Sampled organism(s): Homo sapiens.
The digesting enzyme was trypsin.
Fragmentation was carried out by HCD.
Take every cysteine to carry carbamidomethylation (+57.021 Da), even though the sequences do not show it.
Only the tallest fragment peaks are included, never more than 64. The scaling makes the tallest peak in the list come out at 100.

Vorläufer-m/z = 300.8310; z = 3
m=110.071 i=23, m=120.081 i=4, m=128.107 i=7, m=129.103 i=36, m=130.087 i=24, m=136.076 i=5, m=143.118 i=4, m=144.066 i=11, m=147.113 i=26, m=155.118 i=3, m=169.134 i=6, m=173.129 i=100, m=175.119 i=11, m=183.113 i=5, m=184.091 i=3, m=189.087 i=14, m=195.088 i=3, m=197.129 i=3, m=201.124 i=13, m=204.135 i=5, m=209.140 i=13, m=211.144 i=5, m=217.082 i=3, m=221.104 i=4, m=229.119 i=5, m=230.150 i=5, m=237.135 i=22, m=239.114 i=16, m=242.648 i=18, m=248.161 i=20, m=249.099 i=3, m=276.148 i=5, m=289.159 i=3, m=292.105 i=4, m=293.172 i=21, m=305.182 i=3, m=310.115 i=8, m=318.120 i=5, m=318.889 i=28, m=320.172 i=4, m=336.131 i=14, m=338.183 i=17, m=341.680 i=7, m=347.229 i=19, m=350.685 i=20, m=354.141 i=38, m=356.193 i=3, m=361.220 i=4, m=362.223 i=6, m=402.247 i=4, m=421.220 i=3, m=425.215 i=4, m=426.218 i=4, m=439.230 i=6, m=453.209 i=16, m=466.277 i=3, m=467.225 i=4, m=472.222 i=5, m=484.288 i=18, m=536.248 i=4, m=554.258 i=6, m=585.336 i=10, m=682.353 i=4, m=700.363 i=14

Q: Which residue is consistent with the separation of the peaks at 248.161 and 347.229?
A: Observed 99.068, residue mass 99.068, matched to valine (V).

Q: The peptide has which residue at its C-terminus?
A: Lysine, i.e. K.

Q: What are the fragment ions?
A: y1 at 147.113, y2 at 248.161, y3 at 347.229, y4 at 484.288, y4++ at 242.648, y5 at 585.336, y5++ at 293.172, y6 at 700.363, y6++ at 350.685, b2 at 201.124, b5 at 554.258, y1-H2O at 129.103, y1-NH3 at 130.087, y2-H2O at 230.150, y4-H2O at 466.277, y6-H2O at 682.353, y6-H2O++ at 341.680, b2-H2O at 183.113, b5-H2O at 536.248, a2 at 173.129, int DT-CO at 189.087, int HV-CO at 209.140, int DT at 217.082, int TH-H2O at 221.104, int LD at 229.119, int HV at 237.135, int TH at 239.114, int THV-H2O at 320.172, int DTH-H2O at 336.131, int THV at 338.183, int DTH at 354.141, int THVT at 439.230, int DTHV at 453.209, int LDTH at 467.225, imm. H at 110.071

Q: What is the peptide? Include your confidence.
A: SLDTHVTK, confident, 99%